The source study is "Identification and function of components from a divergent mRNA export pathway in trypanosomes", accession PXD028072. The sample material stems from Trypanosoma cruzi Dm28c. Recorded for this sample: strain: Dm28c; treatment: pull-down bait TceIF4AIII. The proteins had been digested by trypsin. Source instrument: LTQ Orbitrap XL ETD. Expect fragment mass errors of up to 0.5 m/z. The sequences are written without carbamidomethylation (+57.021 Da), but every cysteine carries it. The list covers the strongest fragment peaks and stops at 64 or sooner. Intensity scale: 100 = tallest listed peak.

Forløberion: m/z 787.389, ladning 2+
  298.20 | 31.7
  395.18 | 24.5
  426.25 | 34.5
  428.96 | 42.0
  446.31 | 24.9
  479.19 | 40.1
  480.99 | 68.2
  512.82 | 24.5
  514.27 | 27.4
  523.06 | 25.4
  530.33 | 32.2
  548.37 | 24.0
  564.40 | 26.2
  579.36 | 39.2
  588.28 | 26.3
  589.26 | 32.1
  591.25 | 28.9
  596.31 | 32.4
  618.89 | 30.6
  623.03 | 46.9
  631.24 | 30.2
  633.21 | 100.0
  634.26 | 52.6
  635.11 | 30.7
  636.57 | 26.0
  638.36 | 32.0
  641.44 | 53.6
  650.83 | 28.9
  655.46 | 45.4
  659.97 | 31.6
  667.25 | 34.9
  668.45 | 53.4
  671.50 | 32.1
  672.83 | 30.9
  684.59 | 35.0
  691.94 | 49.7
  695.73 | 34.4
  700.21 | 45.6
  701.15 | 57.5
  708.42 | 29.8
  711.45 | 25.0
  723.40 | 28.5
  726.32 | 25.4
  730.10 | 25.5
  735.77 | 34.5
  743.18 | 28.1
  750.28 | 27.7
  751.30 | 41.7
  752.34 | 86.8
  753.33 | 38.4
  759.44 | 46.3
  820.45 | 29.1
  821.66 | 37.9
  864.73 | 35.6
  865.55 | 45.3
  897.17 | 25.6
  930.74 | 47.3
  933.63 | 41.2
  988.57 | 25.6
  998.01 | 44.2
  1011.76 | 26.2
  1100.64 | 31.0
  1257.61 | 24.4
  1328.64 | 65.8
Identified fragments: 446.31 (y_4), 588.28 (y_11 2+), 641.44 (b_5), 711.45 (b_6-NH3), 759.44 (y_7), 933.63 (y_9), 1257.61 (b_11), 1328.64 (b_12)
Proposed peptide: [Formyl]-ELEQISSEALEAAR
ID confidence: 85%
Competing matches: something else (confidence 15%)
PTMs: formylation on the N-terminus
Monoisotopic mass: 1572.7631 Da
Explained intensity: 13%
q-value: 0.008